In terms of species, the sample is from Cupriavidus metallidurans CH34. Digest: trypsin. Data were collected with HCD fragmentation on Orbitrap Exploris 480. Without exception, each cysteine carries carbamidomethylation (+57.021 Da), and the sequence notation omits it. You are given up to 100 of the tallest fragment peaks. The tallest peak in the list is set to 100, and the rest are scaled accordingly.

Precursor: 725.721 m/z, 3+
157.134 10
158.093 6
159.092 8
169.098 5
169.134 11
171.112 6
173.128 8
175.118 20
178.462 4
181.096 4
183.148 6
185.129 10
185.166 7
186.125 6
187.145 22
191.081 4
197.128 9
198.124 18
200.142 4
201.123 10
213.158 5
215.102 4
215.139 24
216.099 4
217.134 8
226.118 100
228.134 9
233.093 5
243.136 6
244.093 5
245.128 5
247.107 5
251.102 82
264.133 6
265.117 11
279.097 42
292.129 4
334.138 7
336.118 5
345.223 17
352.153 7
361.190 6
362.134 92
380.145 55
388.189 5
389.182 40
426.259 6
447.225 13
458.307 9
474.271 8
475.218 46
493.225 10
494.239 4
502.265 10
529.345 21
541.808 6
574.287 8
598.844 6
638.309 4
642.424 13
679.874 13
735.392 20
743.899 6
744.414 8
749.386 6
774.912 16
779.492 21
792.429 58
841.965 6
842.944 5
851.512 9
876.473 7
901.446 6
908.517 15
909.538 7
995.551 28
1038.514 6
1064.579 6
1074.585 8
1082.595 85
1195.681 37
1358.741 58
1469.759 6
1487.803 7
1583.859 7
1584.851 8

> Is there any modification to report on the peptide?
No modification to report.

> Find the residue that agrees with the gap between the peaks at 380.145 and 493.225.
The spacing comes out at 113.080. That corresponds to leucine or isoleucine (L/I), residue mass 113.084.

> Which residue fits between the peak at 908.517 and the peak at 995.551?
The interval measures 87.034 and matches serine (S), residue mass 87.032.

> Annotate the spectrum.
175.118: y_1 | 345.223: y_3 | 458.307: y_4 | 529.345: y_5 | 642.424: y_6 | 779.492: y_7 | 908.517: y_8 | 995.551: y_9 | 1082.595: y_10 | 541.808: y_10++ | 1195.681: y_11 | 1358.741: y_12 | 679.874: y_12++ | 743.899: y_13++ | 1583.859: y_14 | 792.429: y_14++ | 841.965: y_15++ | 279.097: b_2 | 380.145: b_3 | 493.225: b_4 | 158.093: y_1-NH3 | 1064.579: y_10-H2O | 1469.759: y_13-NH3 | 735.392: y_13-NH3++ | 362.134: b_3-H2O | 475.218: b_4-H2O | 574.287: b_5-H2O | 251.102: a_2 | 352.153: a_3 | 157.134: int LA-CO | 169.134: int VP-CO | 171.112: int LG | 173.128: int LS-CO | 185.129: int LA | 185.166: int LV-CO | 187.145: int TL-CO | 197.128: int VP | 198.124: int PQ-CO | 201.123: int LS | 213.158: int LV | 215.139: int TL | 226.118: int PQ | 247.107: int YT-H2O | 264.133: int QY-CO | 265.117: int YT | 292.129: int QY | 389.182: int PQY | 502.265: int PQYL | 1584.851: y_14 iso1

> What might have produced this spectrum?
DYTLVPQYLSSEHLALGIR [99%]

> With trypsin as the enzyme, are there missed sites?
Zero.